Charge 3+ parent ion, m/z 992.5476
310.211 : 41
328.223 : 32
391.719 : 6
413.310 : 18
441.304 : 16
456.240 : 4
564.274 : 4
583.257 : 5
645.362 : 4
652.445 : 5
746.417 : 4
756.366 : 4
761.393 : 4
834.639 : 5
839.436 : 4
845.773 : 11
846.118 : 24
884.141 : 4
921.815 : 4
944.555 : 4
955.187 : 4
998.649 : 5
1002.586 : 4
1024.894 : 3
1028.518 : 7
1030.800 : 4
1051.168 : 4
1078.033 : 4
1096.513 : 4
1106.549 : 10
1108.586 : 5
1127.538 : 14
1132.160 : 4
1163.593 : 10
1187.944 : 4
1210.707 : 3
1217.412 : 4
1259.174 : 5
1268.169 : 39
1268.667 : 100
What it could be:
1. LTLIPLLGVHEVVFAFVTDEHAQGTLR | strong, 90%
Modifications: none; Formula: C138H219N35O38; Monoisotopic mass: 2974.6280 Da; Precursor error: -2.4 ppm; Bond coverage: 9 of 26; From protein: Glucagon receptor (GCGR, P47871); Position in protein: 352-378; Taxon: Homo sapiens; Peptide ends: one end was not made by the enzyme
Assigned peaks: 310.211 is b3-H2O | 328.223 is b3 | 391.719 is y7++ | 413.310 is a4 | 441.304 is b4 | 456.240 is y8++ | 564.274 is y10++ | 645.362 is y6 | 1028.518 is y18++ | 1078.033 is y19++ | 1106.549 is y20++ | 1127.538 is y10 | 1259.174 is y23-H2O++ | 1268.169 is y23++ | 1268.667 is y23++ isotope

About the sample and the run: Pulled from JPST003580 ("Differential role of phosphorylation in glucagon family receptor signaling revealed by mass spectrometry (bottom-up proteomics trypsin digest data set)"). Derived from Homo sapiens. Sample details: strain: FreeStyle 293-F; material: cells; treatment: vehicle (DMSO); time: 10 min. The proteins had been digested by trypsin.